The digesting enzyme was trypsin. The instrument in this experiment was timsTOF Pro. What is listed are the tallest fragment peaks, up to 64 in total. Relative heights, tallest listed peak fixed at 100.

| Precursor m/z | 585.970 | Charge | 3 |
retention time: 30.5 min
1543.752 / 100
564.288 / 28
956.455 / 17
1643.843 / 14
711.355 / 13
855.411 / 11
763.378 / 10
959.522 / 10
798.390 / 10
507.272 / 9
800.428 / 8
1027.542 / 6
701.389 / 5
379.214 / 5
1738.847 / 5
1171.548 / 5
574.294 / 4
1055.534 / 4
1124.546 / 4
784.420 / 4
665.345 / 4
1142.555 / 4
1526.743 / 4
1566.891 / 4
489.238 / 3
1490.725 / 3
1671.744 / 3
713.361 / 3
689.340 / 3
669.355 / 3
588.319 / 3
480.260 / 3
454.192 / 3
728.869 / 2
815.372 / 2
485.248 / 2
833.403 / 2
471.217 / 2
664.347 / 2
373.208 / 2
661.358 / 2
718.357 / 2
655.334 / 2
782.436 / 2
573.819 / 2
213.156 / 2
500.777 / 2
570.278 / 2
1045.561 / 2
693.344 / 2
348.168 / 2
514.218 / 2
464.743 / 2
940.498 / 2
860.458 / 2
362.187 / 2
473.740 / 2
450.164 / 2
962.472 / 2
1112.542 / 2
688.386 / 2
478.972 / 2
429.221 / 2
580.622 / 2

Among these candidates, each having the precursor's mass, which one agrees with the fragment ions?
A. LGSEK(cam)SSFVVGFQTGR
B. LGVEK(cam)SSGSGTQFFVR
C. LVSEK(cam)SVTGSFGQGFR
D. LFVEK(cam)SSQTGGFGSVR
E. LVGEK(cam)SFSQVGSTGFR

Result: C, LVSEK(cam)SVTGSFGQGFR.

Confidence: good, 85%
Annotation: b2 213.156 | y3-17 362.187 | y3 379.214 | y4 507.272 | y5 564.288 | y12-18^2 655.334 | y12^2 664.347 | b6 701.389 | y6 711.355 | y13^2 728.869 | y14-18^2 763.378 | b7-18 782.436 | y7 798.390 | y8 855.411 | b9-18 940.498 | y9 956.455 | b10-18 1027.542 | b10 1045.561 | y10 1055.534 | y11-18 1124.546 | y11 1142.555 | y14-17 1526.743 | y14 1543.752